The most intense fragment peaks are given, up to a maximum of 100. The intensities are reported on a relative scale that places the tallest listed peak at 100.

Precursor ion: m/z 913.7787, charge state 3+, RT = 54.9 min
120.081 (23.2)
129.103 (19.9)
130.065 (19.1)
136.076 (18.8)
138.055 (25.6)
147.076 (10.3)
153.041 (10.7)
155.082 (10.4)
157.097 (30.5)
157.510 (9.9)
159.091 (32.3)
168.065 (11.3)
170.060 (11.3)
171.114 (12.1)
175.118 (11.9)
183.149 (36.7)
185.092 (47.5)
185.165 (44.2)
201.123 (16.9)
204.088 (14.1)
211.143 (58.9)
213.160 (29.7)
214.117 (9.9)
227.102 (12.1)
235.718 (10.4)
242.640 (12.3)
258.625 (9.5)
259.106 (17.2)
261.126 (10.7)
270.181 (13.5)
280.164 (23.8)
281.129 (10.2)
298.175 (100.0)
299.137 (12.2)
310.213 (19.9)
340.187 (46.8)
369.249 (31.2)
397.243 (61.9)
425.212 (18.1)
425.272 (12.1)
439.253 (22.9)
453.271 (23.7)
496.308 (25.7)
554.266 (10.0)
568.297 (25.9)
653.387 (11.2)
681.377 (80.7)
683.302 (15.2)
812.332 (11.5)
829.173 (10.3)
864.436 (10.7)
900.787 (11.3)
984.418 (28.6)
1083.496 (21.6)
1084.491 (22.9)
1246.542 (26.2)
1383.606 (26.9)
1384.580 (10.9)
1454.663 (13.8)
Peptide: SPLVVLGAPSNSYAHYVATEEEYSR, secure
Modified residues: none
Molecular formula: C122H183N31O41
Monoisotopic mass: 2738.3188 Da
Precursor mass error: -1.6 ppm
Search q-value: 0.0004
Specificity: one end was not made by the enzyme
Order taken from the database: S1-P2, L6-Y13, A18-T19, Y23-S24
Interpreted peaks: {"Y immonium": 136.076, "a2": 157.097, "y1": 175.118, "b2": 185.092, "a3": 270.181, "b3-18": 280.164, "b3": 298.175, "int. PSN": 299.137, "int. PLV": 310.213, "a4": 369.249, "b4": 397.243, "y3": 425.212, "b5": 496.308, "y4": 554.266, "y5": 683.302, "y6": 812.332, "y8": 984.418, "y9": 1083.496, "y9+i": 1084.491, "y10": 1246.542, "y11": 1383.606, "y12": 1454.663}

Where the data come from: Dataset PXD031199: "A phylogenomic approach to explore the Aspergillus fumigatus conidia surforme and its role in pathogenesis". The sample: material: conidial surface peptides (trypsin shaving); medium: potato dextrose agar. The peptides come from proteins digested with trypsin. Spectrometer: Q Exactive HF.